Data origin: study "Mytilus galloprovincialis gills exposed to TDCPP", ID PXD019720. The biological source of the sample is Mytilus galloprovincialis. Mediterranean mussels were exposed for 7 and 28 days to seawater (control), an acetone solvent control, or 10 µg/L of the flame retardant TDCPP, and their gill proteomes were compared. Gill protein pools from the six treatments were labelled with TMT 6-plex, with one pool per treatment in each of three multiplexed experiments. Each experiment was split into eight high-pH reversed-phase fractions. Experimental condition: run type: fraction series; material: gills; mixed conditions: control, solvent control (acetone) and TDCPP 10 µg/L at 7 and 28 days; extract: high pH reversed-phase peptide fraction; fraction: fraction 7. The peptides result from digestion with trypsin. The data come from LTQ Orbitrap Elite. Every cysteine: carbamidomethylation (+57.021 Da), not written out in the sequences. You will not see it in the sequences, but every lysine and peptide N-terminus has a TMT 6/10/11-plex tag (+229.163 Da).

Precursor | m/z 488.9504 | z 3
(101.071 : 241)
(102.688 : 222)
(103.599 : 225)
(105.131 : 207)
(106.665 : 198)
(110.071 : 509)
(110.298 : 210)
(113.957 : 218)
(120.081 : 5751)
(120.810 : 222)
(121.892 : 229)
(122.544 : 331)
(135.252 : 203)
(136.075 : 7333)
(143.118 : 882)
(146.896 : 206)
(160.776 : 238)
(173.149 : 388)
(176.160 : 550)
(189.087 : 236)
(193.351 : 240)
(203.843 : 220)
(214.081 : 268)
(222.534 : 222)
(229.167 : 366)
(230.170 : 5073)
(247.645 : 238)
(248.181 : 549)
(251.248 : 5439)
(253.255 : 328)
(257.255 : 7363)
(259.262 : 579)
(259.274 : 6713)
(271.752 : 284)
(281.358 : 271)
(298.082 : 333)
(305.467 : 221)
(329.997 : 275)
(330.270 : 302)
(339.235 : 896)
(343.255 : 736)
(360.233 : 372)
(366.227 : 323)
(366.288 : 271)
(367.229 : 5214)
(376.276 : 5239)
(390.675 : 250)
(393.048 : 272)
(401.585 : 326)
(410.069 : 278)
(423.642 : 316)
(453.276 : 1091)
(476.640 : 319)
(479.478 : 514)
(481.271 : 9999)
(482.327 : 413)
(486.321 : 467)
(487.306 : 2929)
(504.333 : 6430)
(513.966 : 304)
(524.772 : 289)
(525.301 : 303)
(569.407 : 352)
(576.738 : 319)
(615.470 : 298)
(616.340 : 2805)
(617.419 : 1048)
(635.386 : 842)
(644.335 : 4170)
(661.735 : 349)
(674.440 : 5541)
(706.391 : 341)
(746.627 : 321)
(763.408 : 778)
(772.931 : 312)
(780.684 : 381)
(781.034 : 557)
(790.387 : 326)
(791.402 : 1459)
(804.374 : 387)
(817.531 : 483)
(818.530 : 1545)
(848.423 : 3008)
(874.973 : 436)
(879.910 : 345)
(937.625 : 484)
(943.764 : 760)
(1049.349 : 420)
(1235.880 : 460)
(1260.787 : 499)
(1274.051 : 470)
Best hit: HNYFGLQK
Estimated confidence: 99%
Formula: C63[13C]8H107N15[15N]2O16
Precursor mass error: +0.2 ppm
Share of listed intensity explained: 61%
Backbone bonds with an ion: 7 of 7
Precursor neutral mass: 1463.829 Da
Order taken from the database: none
Explained peaks: 101.071 [Q immonium]; 110.071 [H immonium]; 120.081 [F immonium]; 136.075 [Y immonium]; 230.170 [cleaved tag]; 339.235 [a1]; 367.229 [b1]; 376.276 [y1]; 453.276 [a2]; 481.271 [b2]; 486.321 [y2-H2O]; 487.306 [y2-NH3]; 504.333 [y2]; 616.340 [a3]; 617.419 [y3]; 644.335 [b3]; 674.440 [y4]; 763.408 [a4]; 791.402 [b4]; 848.423 [b5]